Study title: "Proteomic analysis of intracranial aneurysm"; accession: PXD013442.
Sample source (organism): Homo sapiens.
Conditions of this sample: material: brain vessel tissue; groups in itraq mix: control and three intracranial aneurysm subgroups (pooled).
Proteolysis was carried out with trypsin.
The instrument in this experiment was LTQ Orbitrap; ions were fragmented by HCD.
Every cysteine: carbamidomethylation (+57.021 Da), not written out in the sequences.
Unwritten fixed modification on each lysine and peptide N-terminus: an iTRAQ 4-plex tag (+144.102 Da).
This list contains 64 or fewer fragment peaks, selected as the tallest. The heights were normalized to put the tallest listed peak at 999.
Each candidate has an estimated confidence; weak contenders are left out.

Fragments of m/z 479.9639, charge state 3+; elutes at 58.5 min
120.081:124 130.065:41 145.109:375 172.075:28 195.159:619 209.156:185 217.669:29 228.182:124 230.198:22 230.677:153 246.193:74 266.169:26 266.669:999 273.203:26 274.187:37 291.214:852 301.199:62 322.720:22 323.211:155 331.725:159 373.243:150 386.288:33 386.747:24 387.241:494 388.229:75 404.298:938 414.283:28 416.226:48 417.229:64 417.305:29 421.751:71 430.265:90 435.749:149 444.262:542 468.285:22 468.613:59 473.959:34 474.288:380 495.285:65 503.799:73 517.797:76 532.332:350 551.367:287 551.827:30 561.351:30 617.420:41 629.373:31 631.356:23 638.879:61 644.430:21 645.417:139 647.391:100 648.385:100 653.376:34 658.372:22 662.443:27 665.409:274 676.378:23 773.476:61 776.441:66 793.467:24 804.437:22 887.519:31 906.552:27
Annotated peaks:
ion	m/z
y1	291.21
y2	404.30
y3	551.37
y4	665.41
y5	793.47
y6	906.55
b1	417.31
b1²⁺	209.16
b2	532.33
b2²⁺	266.67
b3	645.42
b3²⁺	323.21
b4	773.48
b4²⁺	387.24
b5	887.52
b5²⁺	444.26
b6²⁺	517.80
y1-H2O	273.20
y1-NH3	274.19
y2-H2O	386.29
y4-NH3	648.39
y5-NH3	776.44
b5-NH3²⁺	435.75
a3	617.42
precursor-H2O³⁺	473.96
precursor-NH3³⁺	474.29
imm(F)	120.08
whole tag	145.11
Best match: KDLQNFLK
How sure: almost certain, 99%
Other possibilities: none close
Chemical formula: C58[13C]9H112N15[15N]3O16
Calculated mass: 1436.8717 Da
Error: -1.2 ppm
Intensity explained: 73%
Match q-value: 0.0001
Source protein: Protein S100-A9 (S100A9, P06702)
Residues the ladder does not order: none